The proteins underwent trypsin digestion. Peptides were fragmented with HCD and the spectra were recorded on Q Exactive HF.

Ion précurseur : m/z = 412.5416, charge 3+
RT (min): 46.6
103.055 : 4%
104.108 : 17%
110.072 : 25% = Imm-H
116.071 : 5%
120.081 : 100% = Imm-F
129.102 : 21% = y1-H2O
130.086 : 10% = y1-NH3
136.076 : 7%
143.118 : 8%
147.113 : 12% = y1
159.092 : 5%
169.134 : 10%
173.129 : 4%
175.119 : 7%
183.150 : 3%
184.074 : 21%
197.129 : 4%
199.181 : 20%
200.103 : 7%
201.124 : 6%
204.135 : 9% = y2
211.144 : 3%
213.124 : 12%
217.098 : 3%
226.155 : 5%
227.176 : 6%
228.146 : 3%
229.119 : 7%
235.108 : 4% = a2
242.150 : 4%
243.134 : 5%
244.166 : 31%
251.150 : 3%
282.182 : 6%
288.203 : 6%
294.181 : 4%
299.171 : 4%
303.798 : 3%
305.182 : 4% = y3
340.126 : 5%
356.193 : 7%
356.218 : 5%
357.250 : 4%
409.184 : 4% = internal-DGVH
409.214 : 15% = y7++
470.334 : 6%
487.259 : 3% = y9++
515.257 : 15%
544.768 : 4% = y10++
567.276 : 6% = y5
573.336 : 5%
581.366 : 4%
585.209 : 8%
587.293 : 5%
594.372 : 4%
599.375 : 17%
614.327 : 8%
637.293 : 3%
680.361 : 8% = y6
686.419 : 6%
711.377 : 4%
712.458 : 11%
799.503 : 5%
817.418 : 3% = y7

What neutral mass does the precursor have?
1234.603 Da [(m/z − 1.00728) × 3].

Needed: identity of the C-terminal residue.
Lysine, i.e. K.

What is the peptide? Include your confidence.
FDGVHLDFTGK 99%

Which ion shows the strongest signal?
Identity of m/z 120.081: Imm-F - the immonium ion of phenylalanine.

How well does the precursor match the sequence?
m/z (calc) = 412.5400; error = +3.8 ppm.

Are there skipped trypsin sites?
None present.